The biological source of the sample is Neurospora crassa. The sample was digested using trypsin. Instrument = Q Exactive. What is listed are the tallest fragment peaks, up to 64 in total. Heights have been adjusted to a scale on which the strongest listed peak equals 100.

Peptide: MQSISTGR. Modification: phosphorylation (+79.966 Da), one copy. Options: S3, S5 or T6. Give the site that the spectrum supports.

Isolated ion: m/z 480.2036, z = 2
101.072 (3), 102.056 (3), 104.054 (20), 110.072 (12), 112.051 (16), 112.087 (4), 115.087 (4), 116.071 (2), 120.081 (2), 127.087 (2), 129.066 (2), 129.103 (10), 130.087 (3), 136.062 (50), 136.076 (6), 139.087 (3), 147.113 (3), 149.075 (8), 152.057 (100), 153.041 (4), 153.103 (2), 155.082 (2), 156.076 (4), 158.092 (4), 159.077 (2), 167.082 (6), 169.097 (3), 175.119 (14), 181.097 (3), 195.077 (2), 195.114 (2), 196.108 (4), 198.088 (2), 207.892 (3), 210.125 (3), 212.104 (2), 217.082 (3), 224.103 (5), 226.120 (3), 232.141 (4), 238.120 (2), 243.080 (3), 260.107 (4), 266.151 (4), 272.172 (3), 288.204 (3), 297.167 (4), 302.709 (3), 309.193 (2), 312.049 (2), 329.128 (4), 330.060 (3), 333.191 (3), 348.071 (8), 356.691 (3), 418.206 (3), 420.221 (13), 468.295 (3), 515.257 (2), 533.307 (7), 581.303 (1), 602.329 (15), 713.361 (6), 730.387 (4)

Supporting ion data: y4 at 420.221 and y5 at 533.307. Fit: S3, not S5. The site that agrees with y3 at 333.191, y4 at 420.221 and y5 at 533.307 is S3 and not T6. Result: site S3, MQS(+79.97)ISTGR.

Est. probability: 0.99
Marked peaks:
ion	m/z
Imm-M	104.054
y6-H3PO4	602.329
y1	175.119
y4	420.221
y5	533.307
Imm-R-NH3	112.087
y2	232.141
y7-H3PO4	730.387
y1-NH3	158.092
b3-H3PO4	329.128
b2	260.107
Imm-Q	101.072
b2-NH3	243.080
y3	333.191